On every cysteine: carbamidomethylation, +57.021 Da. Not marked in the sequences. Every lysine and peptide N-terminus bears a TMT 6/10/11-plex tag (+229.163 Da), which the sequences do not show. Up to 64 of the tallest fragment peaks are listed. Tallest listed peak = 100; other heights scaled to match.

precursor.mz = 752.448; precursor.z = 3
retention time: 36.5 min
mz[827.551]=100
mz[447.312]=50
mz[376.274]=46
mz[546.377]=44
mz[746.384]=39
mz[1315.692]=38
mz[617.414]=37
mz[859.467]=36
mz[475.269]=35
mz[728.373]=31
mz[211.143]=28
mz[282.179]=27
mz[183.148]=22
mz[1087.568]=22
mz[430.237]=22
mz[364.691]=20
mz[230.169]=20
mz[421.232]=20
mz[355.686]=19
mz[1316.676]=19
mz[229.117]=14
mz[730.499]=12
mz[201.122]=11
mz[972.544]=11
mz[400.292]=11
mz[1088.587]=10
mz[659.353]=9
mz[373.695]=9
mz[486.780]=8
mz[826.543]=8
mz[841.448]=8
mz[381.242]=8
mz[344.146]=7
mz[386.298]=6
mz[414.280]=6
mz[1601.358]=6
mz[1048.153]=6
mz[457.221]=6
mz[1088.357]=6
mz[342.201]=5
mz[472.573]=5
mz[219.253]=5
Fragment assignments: 183.148 (internal IP-CO), 201.122 (internal SL), 211.143 (internal IP), 229.117 (internal LD), 230.169 (cleaved tag), 282.179 (internal PLA), 342.201 (internal LLD), 344.146 (internal DLD), 376.274 (y1), 414.280 (y6^2+), 447.312 (y2), 475.269 (b3), 546.377 (y3), 617.414 (y4), 659.353 (b5), 728.373 (b6-H2O), 730.499 (y5), 746.384 (b6), 827.551 (y6), 841.448 (b7-H2O), 859.467 (b7), 972.544 (b8), 1087.568 (b9), 1315.692 (b11)
Candidates:
1. SSAPSSLLDLDIPLAVAK - 0.99
Mods: only the fixed ones
Formula: C96[13C]8H177N21[15N]2O31
Calculated mass: 2254.3190 Da
Bond coverage: 13 of 17
Observed mass: 2254.322 Da
Stretches of unproven order: S1-A3, P4-S5, L10-D11

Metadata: The biological material was derived from Gallus gallus. Conditions of this sample: strain: specific-pathogen-free chicken; material: bursa of Fabricius; fraction: 8. The peptides come from proteins digested with trypsin. Spectra from Q Exactive Plus, fragmentation method HCD.